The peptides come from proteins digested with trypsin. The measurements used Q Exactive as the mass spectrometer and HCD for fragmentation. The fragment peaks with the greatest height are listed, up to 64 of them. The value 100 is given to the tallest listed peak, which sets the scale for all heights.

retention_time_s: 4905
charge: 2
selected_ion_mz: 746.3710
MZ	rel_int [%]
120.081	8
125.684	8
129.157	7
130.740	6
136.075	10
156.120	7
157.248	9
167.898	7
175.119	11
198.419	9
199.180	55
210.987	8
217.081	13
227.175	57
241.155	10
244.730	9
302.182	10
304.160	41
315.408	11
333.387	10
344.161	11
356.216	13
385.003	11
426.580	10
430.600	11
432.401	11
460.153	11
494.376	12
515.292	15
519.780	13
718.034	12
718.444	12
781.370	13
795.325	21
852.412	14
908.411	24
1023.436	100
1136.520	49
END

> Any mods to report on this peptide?
Negative.

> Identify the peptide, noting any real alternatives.
LLEIDIDNFDER
Conf.: 0.99

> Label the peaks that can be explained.
175.119 → y1
304.160 → y2
795.325 → y6
908.411 → y7
1023.436 → y8
1136.520 → y9
227.175 → b2
356.216 → b3
199.180 → a2
120.081 → Imm-F

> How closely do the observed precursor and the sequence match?
The m/z should be 746.3699 in theory, so the error is +1.4 ppm.